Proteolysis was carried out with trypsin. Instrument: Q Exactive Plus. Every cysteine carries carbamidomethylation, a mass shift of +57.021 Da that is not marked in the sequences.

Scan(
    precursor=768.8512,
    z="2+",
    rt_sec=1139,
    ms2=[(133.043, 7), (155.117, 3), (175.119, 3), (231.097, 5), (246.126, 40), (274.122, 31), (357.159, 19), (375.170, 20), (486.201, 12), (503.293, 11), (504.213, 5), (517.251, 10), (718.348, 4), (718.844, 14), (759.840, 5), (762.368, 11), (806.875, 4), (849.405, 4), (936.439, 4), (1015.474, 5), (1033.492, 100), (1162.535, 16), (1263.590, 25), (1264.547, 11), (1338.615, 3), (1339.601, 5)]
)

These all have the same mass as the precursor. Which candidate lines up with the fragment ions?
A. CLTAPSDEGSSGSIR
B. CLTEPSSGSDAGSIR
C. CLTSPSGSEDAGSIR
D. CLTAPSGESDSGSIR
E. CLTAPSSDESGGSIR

Result: B, CLTEPSSGSDAGSIR. Count the b and y ions that match: 5 for A, 12 for B, 6 for C, 5 for D and 5 for E.

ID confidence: 0.99
Explained peaks: 175.119 y1, 503.293 y5, 762.368 y8, 849.405 y9, 936.439 y10, 1033.492 y11, 517.251 y11^2, 1162.535 y12, 1263.590 y13, 274.122 b2, 375.170 b3, 504.213 b4, 1015.474 y11-18, 357.159 b3-18, 486.201 b4-18, 133.043 a1, 246.126 a2, 759.840 precursor-18^2, 231.097 int. TE